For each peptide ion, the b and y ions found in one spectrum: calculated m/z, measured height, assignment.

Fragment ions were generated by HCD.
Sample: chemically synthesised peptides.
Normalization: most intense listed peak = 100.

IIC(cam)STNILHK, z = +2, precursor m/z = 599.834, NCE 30
147.113 -- 12 "y1" | 227.175 -- 26 "b2" | 284.172 -- 18 "y2" | 387.206 -- 7 "b3" | 397.256 -- 10 "y3"
486.750 -- 41 "y8²⁺" | 510.340 -- 3 "y4" | 543.292 -- 24 "y9²⁺" | 624.383 -- 4 "y5" | 689.329 -- 4 "b6"
725.430 -- 9 "y6" | 802.413 -- 3 "b7" | 812.462 -- 36 "y7" | 972.493 -- 100 "y8" | 1052.556 -- 2 "b9"
1085.577 -- 8 "y9"

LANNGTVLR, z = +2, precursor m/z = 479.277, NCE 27
175.119 -- 14 "y1" | 185.128 -- 46 "b2" | 288.203 -- 13 "y2" | 299.171 -- 9 "b3" | 330.195 -- 2 "y6²⁺"
387.217 -- 13 "y7²⁺" | 387.271 -- 15 "y3" | 413.214 -- 5 "b4" | 422.735 -- 6 "y8²⁺" | 488.319 -- 14 "y4"
545.341 -- 49 "y5" | 571.283 -- 1 "b6" | 659.383 -- 41 "y6" | 670.352 -- 1 "b7" | 773.426 -- 100 "y7"
844.464 -- 41 "y8"

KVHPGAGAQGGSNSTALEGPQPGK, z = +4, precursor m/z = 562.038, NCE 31
147.113 -- 13 "y1" | 204.134 -- 12 "y2" | 263.653 -- 5 "y5²⁺" | 292.164 -- 11 "y6²⁺" | 301.187 -- 100 "y3"
365.230 -- 20 "b3" | 413.227 -- 11 "y8²⁺" | 416.874 -- 8 "b14³⁺" | 423.733 -- 12 "b9²⁺" | 526.298 -- 30 "y5"
581.292 -- 24 "b13²⁺" | 583.320 -- 97 "y6" | 624.808 -- 23 "b14²⁺" | 675.331 -- 25 "b15²⁺" | 710.850 -- 96 "b16²⁺"
712.362 -- 83 "y7" | 764.374 -- 17 "y16²⁺" | 767.392 -- 35 "b17²⁺" | 825.446 -- 35 "y8" | 831.913 -- 10 "b18²⁺"
860.424 -- 13 "b19²⁺" | 896.484 -- 26 "y9"

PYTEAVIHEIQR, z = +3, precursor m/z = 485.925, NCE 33
175.119 -- 64 "y1" | 261.123 -- 35 "b2" | 303.178 -- 12 "y2" | 341.685 -- 78 "y5²⁺" | 398.227 -- 20 "y6²⁺"
416.262 -- 39 "y3" | 456.235 -- 16 "b8²⁺" | 483.280 -- 23 "y8²⁺" | 491.214 -- 15 "b4" | 545.304 -- 74 "y4"
547.801 -- 18 "y9²⁺" | 562.251 -- 18 "b5" | 598.325 -- 66 "y10²⁺" | 679.857 -- 37 "y11²⁺" | 682.363 -- 100 "y5"
795.447 -- 86 "y6" | 894.516 -- 21 "y7" | 965.553 -- 18 "y8"

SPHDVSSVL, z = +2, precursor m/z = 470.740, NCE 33
132.102 -- 100 "y1" | 185.092 -- 5 "b2" | 231.170 -- 10 "y2" | 322.151 -- 7 "b3" | 437.178 -- 19 "b4"
536.246 -- 36 "b5" | 623.278 -- 12 "b6" | 710.310 -- 30 "b7" | 809.379 -- 12 "b8"